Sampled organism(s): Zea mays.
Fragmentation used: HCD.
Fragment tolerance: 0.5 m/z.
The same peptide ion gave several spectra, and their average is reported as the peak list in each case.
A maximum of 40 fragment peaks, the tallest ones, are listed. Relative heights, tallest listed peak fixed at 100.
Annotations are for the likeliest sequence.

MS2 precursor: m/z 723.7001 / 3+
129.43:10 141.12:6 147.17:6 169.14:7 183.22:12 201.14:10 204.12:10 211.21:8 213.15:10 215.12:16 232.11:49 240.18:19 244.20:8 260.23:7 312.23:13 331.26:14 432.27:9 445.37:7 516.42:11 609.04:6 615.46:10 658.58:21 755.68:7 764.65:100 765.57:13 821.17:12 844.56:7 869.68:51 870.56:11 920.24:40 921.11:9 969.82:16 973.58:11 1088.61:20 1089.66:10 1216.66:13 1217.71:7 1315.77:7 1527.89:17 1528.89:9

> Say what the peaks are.
147.17 y1, 204.12 a2, 232.11 b2, 260.23 y2, 331.26 b3 or y3, 432.27 b4, 445.37 y5, 516.42 y6, 609.04 y12^2, 615.46 y7, 658.58 y13^2, 755.68 y15-18^2, 764.65 y15^2, 821.17 y16^2, 844.56 y9, 869.68 y17^2, 920.24 y18^2 or b18^2, 969.82 y19^2, 973.58 y10, 1088.61 y11, 1089.66 y11 isotope, 1216.66 y12, 1217.71 y12 isotope, 1315.77 y13, 1527.89 y15, 1528.89 y15 isotope

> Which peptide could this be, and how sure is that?
AC(cam)VTPLPDVKDENDVAGGAIK (near certain, 99%)

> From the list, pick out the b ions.
b2 and b4.